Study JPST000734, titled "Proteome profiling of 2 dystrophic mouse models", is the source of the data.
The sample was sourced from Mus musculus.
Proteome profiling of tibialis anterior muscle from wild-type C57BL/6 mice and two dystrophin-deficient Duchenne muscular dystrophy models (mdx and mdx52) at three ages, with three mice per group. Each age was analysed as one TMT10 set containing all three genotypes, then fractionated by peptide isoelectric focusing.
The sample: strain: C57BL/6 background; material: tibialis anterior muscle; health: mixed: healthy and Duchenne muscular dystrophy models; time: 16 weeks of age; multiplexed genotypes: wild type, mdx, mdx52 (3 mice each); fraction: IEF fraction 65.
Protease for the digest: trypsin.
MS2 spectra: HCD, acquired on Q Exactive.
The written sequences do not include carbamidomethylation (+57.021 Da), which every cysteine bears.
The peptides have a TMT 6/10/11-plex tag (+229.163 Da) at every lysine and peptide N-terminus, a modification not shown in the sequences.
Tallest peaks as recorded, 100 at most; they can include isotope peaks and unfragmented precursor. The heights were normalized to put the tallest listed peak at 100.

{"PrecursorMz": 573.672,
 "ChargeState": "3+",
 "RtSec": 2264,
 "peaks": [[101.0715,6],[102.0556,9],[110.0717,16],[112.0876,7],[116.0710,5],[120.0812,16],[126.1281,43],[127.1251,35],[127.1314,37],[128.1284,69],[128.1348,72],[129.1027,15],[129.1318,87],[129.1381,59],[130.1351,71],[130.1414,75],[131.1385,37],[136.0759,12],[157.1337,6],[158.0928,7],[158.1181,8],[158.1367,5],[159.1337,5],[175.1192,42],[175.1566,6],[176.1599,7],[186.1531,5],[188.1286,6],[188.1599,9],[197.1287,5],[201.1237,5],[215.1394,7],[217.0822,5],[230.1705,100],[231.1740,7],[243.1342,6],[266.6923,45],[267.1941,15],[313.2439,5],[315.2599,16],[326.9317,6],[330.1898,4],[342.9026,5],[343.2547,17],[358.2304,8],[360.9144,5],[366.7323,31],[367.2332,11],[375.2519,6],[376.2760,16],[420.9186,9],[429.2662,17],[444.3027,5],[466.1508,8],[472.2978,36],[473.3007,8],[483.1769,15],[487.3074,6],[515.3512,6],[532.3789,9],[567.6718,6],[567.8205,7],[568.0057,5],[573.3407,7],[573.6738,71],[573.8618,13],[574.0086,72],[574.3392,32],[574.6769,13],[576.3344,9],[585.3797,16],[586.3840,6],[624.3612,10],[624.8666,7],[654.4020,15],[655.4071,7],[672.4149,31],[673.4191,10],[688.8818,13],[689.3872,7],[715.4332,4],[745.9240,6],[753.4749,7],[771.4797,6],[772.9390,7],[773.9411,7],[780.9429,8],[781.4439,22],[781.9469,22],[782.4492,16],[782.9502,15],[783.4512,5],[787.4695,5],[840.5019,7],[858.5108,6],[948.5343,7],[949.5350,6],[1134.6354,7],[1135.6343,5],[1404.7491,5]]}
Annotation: 102.0556 Imm-E; 112.0876 Imm-R-NH3; 126.1281 reporter ion; 127.1251 reporter ion; 127.1314 reporter ion; 128.1284 reporter ion; 128.1348 reporter ion; 129.1318 reporter ion; 129.1381 reporter ion; 130.1351 reporter ion; 130.1414 reporter ion; 131.1385 reporter ion; 158.0928 y1-NH3; 175.1192 y1; 201.1237 IS internal; 215.1394 EI-CO internal; 217.0822 SE internal; 230.1705 intact tag; 231.1740 intact tag isotope; 243.1342 EI internal; 266.6923 y2²⁺; 267.1941 y2²⁺ isotope; 315.2599 a1; 343.2547 b1; 366.7323 y4²⁺; 367.2332 y4²⁺ isotope; 444.3027 a2; 472.2978 b2; 473.3007 b2 isotope; 487.3074 EK internal; 515.3512 y2-NH3; 532.3789 y2; 567.6718 p-H2O³⁺; 567.8205 y8²⁺; 568.0057 p-H2O³⁺ isotope; 573.6738 p³⁺; 574.0086 p³⁺ isotope; 574.3392 p³⁺ 2nd isotope; 574.6769 p³⁺ 3rd isotope; 585.3797 b3; 586.3840 b3 isotope; 624.3612 y9²⁺; 624.8666 y9²⁺ isotope; 654.4020 b4-H2O; 655.4071 b4-H2O isotope; 672.4149 b4; 673.4191 b4 isotope; 688.8818 y10²⁺; 689.3872 y10²⁺ isotope; 715.4332 y4-NH3; 753.4749 b5-H2O; 771.4797 b5; 840.5019 b6-H2O; 858.5108 b6; 948.5343 y6; 949.5350 y6 isotope; 1134.6354 y8; 1135.6343 y8 isotope
Top hit: IEISVSEAEKR (secure)
Mods: only the fixed ones
Chemical formula: C69[13C]8H133N17[15N]2O24
Share of listed intensity explained: 78%
Cleavages seen: 9 of 10
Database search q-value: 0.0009
Neutral mass: 1717.994 Da
Stretches of unproven order: A8-E9